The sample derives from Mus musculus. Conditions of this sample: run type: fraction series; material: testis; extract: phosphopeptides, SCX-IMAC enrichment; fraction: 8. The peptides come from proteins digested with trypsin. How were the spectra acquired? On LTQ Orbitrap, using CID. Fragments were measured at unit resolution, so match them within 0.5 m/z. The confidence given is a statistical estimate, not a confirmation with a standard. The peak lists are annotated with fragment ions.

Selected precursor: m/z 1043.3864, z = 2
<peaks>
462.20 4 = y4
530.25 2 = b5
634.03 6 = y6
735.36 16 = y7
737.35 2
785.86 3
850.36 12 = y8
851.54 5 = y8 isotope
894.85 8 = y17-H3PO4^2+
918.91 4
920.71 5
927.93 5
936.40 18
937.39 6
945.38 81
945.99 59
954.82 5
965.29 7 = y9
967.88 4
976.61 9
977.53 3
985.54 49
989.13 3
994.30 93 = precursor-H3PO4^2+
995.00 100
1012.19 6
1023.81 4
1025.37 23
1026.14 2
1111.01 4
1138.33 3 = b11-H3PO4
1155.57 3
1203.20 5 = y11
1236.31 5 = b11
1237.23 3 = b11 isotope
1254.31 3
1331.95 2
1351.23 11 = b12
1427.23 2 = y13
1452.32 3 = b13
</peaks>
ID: AKTTQEGS[Phospho]S[Phospho]ADDTGDTEGR
Probability correct: 85%
PTMs: phosphorylation on S8 and phosphorylation on S9
Calculated mass: 2084.7573 Da
Explained intensity: 32%
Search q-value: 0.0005
Protein match: Transcriptional regulator ATRX (Atrx, Q61687)
Location: 847-865
Organism: Mus musculus
Order not shown by the fragments: A1-Q5, G7-S8, S9-A10, G14-D15, T16-R19